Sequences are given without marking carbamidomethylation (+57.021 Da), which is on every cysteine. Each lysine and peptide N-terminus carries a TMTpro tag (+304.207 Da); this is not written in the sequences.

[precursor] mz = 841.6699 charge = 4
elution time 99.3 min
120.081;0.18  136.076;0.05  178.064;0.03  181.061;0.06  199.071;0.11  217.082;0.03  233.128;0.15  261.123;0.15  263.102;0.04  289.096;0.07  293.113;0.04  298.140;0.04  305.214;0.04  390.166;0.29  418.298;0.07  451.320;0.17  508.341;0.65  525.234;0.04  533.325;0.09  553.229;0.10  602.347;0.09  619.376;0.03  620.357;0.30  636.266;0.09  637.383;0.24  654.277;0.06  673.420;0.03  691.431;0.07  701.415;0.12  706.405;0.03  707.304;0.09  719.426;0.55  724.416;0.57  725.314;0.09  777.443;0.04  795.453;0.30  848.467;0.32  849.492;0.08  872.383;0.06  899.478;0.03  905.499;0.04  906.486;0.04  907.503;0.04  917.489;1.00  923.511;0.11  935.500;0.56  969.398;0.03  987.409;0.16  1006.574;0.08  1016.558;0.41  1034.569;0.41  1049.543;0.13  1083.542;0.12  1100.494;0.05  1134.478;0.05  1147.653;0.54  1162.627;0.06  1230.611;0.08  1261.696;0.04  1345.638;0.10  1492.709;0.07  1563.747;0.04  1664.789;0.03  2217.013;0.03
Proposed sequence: LDSVESVLPYEYTAFDFCQASEGK 0.99
Modified residues: only the fixed ones; Elemental formula: C139[13C]14H229N29[15N]4O49S; Calculated mass: 3362.6514 Da; Protein: Transmembrane 9 superfamily member 2 (Tm9sf2, Q66HG5); Location: 67-90; Taxon: Rattus norvegicus
Interpreted peaks:
- immonium F, 120.081
- immonium Y, 136.076
- int ES-H2O, 199.071
- int ES, 217.082
- int PY-CO, 233.128
- int PY, 261.123
- int FD, 263.102
- int CQ, 289.096
- int YE, 293.113
- tag ion, 305.214
- int PYE, 390.166
- b1, 418.298
- y1, 451.320
- y2, 508.341
- b2, 533.325
- int PYEY, 553.229
- b3-H2O, 602.347
- y3-H2O, 619.376
- b3, 620.357
- y3, 637.383
- int PYEYT, 654.277
- a4, 691.431
- b4-H2O, 701.415
- y4-H2O, 706.405
- b4, 719.426
- y4, 724.416
- int PYEYTA, 725.314
- y5-H2O, 777.443
- y5, 795.453
- b5, 848.467
- y6-H2O, 905.499
- y6-NH3, 906.486
- a6, 907.503
- b6-H2O, 917.489
- y6, 923.511
- b6, 935.500
- a7, 1006.574
- b7-H2O, 1016.558
- b7, 1034.569
- y7, 1083.542
- y16-NH3++, 1100.494
- b8, 1147.653
- y8, 1230.611
- y9, 1345.638
- y10, 1492.709
- y11, 1563.747
- y12, 1664.789
- y16, 2217.013

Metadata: Sample species: Rattus norvegicus. Experimental condition: material: hippocampus; time: aged (70 weeks old at start); tmt mix: ethanol gavage and water gavage rats; fraction: 24. Peptides were generated by digestion with trypsin. Measured on Q Exactive HF.